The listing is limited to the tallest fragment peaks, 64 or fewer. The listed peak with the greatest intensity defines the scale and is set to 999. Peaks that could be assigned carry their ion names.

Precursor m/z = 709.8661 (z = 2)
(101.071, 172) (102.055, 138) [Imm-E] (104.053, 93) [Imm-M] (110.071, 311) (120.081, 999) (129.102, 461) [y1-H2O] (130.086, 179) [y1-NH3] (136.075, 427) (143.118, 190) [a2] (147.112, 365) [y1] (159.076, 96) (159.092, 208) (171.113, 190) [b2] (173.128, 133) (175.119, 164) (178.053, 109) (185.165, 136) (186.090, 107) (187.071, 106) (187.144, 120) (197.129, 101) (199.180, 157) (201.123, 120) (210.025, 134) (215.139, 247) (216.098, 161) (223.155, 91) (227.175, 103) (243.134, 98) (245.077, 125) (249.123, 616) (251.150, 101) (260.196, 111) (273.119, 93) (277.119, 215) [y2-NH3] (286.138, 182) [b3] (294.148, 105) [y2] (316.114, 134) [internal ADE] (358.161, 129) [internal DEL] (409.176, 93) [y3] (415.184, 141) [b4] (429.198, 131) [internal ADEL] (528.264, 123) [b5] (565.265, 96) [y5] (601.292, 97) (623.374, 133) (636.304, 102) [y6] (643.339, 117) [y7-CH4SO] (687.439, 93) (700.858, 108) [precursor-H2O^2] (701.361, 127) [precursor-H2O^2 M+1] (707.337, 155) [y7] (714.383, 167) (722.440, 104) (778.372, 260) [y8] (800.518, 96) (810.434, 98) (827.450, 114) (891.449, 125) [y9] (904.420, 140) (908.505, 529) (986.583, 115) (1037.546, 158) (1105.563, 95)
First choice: VADELIAAAGVDM[Oxidation]K (very high)
PTMs: oxidation on M13
Theoretical neutral mass: 1417.7123 Da
Mass error: +3.8 ppm
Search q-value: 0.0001

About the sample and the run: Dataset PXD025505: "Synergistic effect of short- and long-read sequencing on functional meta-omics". Proteins co-extracted from frozen feces (Qiagen AllPrep, APP buffer precipitation); 1 µg run into one SDS gel band, in-gel reduction, alkylation and trypsin digestion; nanoLC-MS/MS with a 120 min gradient on a Q Exactive HF, data-dependent top-10. Sample conditions: organism: human gut metagenome; material: feces; clinical group: healthy; extract: protein fraction from sequential DNA/RNA/protein extraction, in-gel tryptic digest. Digestion protease: trypsin. Run on Q Exactive HF.